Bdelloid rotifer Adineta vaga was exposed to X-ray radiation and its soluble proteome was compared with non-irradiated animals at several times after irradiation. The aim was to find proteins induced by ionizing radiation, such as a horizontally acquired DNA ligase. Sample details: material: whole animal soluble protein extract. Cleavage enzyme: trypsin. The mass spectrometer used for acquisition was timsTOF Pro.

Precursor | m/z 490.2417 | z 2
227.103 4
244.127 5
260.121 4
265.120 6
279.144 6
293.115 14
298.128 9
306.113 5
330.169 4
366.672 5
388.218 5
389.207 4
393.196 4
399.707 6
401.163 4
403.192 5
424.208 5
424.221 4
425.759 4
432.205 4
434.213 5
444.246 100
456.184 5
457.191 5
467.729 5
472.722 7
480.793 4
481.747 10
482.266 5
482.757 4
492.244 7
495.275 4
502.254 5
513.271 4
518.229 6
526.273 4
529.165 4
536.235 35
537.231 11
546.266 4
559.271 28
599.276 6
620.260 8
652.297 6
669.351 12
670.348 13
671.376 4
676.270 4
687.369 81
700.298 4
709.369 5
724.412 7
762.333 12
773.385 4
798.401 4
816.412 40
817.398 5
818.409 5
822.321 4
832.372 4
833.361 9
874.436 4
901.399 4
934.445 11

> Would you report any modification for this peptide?
The answer is no.

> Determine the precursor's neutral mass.
Neutral mass: 978.469 Da; formula: (m/z − 1.00728) × 2.

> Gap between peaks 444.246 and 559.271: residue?
Spacing 115.025 -> aspartate (D), residue mass 115.027.

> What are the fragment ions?
444.25 y4, 559.27 y5, 687.37 y6, 816.41 y7, 293.12 b2, 536.24 b4, 762.33 b6, 833.36 b7, 330.17 y3-NH3, 669.35 y6-H2O, 670.35 y6-NH3, 798.40 y7-H2O, 399.71 y7-H2O++, 403.19 b3-H2O, 518.23 b4-H2O, 265.12 a2, 227.10 int PE, 244.13 int KD

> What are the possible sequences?
YEKDPEAK
Match confidence: high
Close rivals: none found

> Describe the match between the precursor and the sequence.
The computed m/z is 490.2402; the error is therefore +3.1 ppm.

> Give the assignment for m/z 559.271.
Assignment for m/z 559.271: y5, i.e. the last 5 residues (DPEAK), charge 1+.